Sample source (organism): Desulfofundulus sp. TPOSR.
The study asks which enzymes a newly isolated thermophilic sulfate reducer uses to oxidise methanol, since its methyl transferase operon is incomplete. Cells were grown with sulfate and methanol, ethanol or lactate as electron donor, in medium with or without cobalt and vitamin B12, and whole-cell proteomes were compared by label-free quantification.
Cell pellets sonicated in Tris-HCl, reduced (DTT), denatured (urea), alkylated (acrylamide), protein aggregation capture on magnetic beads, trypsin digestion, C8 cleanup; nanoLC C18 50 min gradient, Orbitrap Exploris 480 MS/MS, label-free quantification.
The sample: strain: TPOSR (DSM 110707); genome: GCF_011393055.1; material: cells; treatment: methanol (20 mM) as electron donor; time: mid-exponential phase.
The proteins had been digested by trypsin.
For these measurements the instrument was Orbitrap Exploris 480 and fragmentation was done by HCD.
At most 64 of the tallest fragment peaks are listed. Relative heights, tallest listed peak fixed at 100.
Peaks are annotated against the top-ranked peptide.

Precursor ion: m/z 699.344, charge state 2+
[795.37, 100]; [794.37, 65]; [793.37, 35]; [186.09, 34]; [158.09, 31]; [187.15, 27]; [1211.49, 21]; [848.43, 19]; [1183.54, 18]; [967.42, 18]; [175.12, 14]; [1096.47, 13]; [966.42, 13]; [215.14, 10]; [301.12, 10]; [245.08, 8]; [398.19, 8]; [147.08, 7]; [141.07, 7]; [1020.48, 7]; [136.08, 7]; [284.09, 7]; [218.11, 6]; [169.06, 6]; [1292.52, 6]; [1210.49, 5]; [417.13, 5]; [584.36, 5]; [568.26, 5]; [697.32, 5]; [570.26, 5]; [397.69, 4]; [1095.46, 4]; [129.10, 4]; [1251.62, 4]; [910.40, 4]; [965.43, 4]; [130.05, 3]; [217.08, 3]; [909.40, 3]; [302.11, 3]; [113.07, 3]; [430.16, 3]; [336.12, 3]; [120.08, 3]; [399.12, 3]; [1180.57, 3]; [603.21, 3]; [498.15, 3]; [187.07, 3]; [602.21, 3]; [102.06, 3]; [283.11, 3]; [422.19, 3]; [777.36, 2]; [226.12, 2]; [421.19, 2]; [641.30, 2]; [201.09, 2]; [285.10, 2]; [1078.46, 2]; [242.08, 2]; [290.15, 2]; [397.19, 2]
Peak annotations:
y1-17 130.05
imm. Y 136.08
y1 147.08
a2 187.15
y2-17 201.09
b2 215.14
y2 218.11
y7 848.43
y9 1020.48
b10 1180.57
y10 1183.54
Ranking: {"TIYGDPDRYVAQ": 0.65, "anything else": 0.35}
Measured neutral mass: 1396.673 Da